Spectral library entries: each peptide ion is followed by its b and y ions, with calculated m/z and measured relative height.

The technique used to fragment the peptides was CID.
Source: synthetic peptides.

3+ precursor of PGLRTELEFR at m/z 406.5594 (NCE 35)
155.08 24 b2 / 161.60 3 y2 2+ / 175.12 20 y1
212.64 15 b4 2+ / 226.12 3 y3 2+ / 263.16 12 b5 2+
268.17 7 b3 / 282.66 21 y4 2+ / 322.19 291 y2
327.68 134 b6 2+ / 347.18 2 y5 2+ / 384.22 101 b7 2+
397.71 60 y6 2+ / 424.27 6 b4 / 448.75 176 b8 2+
451.23 96 y3 / 475.76 46 y7 2+ / 522.28 15 b9 2+
525.31 4 b5 / 532.30 317 y8 2+ / 560.81 999 y9 2+
564.31 75 y4 / 654.36 46 b6 / 693.36 7 y5
767.44 21 b7 / 794.40 8 y6 / 896.48 10 b8

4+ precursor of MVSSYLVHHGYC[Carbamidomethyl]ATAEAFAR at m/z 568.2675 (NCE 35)
175.12 32 y1 / 197.12 74 y3 2+ / 231.12 53 b2
232.63 49 y4 2+ / 246.16 94 y2 / 297.16 48 y5 2+
318.15 6 b3 / 332.67 118 y6 2+ / 352.18 5 b9 3+
383.20 28 y7 2+ / 393.22 521 y3 / 405.18 12 b4
425.54 6 b11 3+ / 459.23 16 b8 2+ / 464.26 475 y4
478.88 45 b12 3+ / 497.56 15 y13 3+ / 498.73 9 y9 2+
502.56 72 b13 3+ / 530.58 334 y14 3+ / 536.24 494 b14 3+
556.27 129 b10 2+ / 580.26 10 y10 2+ / 593.30 390 y5
602.94 999 b16 3+ / 622.63 24 y16 3+ / 637.80 40 b11 2+
651.64 18 y17 3+ / 664.34 200 y6 / 680.65 192 y18 3+
699.32 47 b19 3+ / 713.67 71 y19 3+ / 717.82 30 b12 2+
753.34 813 b13 2+ / 765.39 36 y7 / 795.37 317 y14 2+
803.86 491 b14 2+ / 836.43 6 y8 / 839.38 440 b15 2+
903.90 528 b16 2+ / 917.45 6 b8 / 933.44 2 y16 2+
939.42 122 b17 2+ / 996.46 3 y9 / 1012.95 4 b18 2+
1020.47 1 y18 2+ / 1048.47 1 b19 2+ / 1054.51 1 b9
1111.54 1 b10 / 1274.60 1 b11

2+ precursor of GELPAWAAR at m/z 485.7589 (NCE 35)
175.12 10 y1 / 187.07 124 b2 / 246.16 38 y2
252.14 1 y4 2+ / 287.66 1 y5 2+ / 300.16 288 b3
317.19 60 y3 / 336.18 412 y6 2+ / 392.73 400 y7 2+
397.21 18 b4 / 457.25 3 y8 2+ / 468.25 39 b5
503.27 57 y4 / 574.31 31 y5 / 654.32 55 b6
671.36 999 y6 / 725.36 40 b7 / 784.45 103 y7
796.40 20 b8

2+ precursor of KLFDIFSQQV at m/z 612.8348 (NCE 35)
242.19 70 b2 / 246.14 263 y2 / 309.19 12 b5 2+
374.20 98 y3 / 389.25 166 b3 / 426.24 24 b7 2+
461.24 534 y4 / 490.27 54 b8 2+ / 504.28 146 b4
554.30 999 b9 2+ / 617.37 190 b5 / 721.39 86 y6
764.43 959 b6 / 836.41 106 y7 / 851.47 209 b7
979.52 510 b8 / 983.48 75 y8 / 1096.57 1 y9
1107.58 71 b9

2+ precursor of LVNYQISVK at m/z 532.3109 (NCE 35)
213.16 162 b2 / 246.18 16 y2 / 287.68 1 y5 2+
327.20 56 b3 / 333.21 97 y3 / 369.21 2 y6 2+
426.23 75 y7 2+ / 446.30 54 y4 / 475.77 25 y8 2+
490.27 30 b4 / 574.36 80 y5 / 618.32 30 b5
731.41 63 b6 / 737.42 136 y6 / 818.44 20 b7
851.46 999 y7 / 917.51 42 b8 / 950.53 30 y8

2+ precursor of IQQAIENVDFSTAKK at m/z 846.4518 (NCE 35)
242.15 32 b2 / 275.21 21 y2 / 346.24 26 y3
370.21 114 b3 / 441.25 198 b4 / 447.29 82 y4
448.25 24 y8 2+ / 505.27 32 y9 2+ / 534.32 128 y5
554.33 163 b5 / 626.33 49 y11 2+ / 661.85 42 y12 2+
681.39 869 y6 / 683.37 141 b6 / 725.88 626 y13 2+
773.40 58 b14 2+ / 796.42 448 y7 / 797.42 232 b7
895.49 152 y8 / 896.48 265 b8 / 1009.53 550 y9
1011.51 344 b9 / 1138.57 999 y10 / 1158.58 63 b10
1245.61 36 b11 / 1251.66 525 y11 / 1322.70 390 y12
1346.66 26 b12 / 1417.70 50 b13 / 1450.75 306 y13
1545.79 21 b14

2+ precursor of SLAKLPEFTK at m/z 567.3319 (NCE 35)
201.12 124 b2 / 248.16 50 y2 / 257.17 1 b5 2+
272.16 66 b3 / 311.17 1 y5 2+ / 367.71 3 y6 2+
370.22 1 b7 2+ / 395.23 209 y3 / 400.26 114 b4
431.76 137 y7 2+ / 443.76 9 b8 2+ / 467.27 611 y8 2+
494.28 13 b9 2+ / 513.34 359 b5 / 523.82 105 y9 2+
524.27 105 y4 / 610.39 7 b6 / 621.32 999 y5
734.41 835 y6 / 739.43 148 b7 / 862.50 291 y7
886.50 103 b8 / 933.54 370 y8 / 987.55 97 b9
1046.62 1 y9

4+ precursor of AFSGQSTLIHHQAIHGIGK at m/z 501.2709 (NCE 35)
159.11 1 y3 2+ / 171.10 2 y5 3+ / 187.62 3 y4 2+
204.13 3 y2 / 219.11 70 b2 / 256.15 4 y5 2+
306.14 13 b3 / 317.22 3 y3 / 320.85 2 y9 3+
348.21 3 y7 2+ / 363.17 3 b4 / 366.54 12 y10 3+
374.24 9 y4 / 404.23 7 y11 3+ / 412.24 10 y8 2+
436.55 3 b12 3+ / 441.93 2 y12 3+ / 475.61 8 y13 3+
480.77 23 y9 2+ / 491.22 3 b5 / 504.62 8 y14 3+
511.30 5 y5 / 521.77 4 b10 2+ / 547.31 20 y15 3+
549.30 27 y10 2+ / 566.31 101 y16 3+ / 578.26 1 b6
590.30 5 b11 2+ / 595.32 999 y17 3+ / 605.84 17 y11 2+
619.32 11 b18 3+ / 624.38 4 y6 / 644.35 28 y18 3+
654.33 4 b12 2+ / 662.39 14 y12 2+ / 679.30 1 b7
695.42 2 y7 / 712.91 6 y13 2+ / 746.39 1 b14 2+
756.43 24 y14 2+ / 792.39 2 b8 / 814.92 1 b15 2+
843.43 1 b16 2+ / 905.47 1 b9 / 928.48 1 b18 2+
960.54 1 y9 / 1097.60 1 y10

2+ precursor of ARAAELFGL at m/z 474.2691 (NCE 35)
132.10 1 y1 / 189.12 433 y2 / 228.15 15 b2
250.13 1 b5 2+ / 299.18 4 b3 / 306.68 2 b6 2+
336.19 345 y3 / 370.22 51 b4 / 380.21 124 b7 2+
408.72 308 b8 2+ / 438.75 1 y8 2+ / 449.28 114 y4
499.26 142 b5 / 578.32 30 y5 / 612.35 477 b6
649.36 3 y6 / 720.39 23 y7 / 759.41 999 b7
816.44 299 b8

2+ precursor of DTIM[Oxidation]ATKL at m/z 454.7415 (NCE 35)
132.10 90 y1 / 217.08 60 b2 / 260.20 173 y2
290.16 3 y5 2+ / 330.17 20 b3 / 346.70 155 y6 2+
361.24 49 y3 / 389.19 999 b7 2+ / 432.28 94 y4
477.20 71 b4 / 548.24 70 b5 / 579.32 140 y5
649.29 322 b6 / 692.40 113 y6 / 777.38 643 b7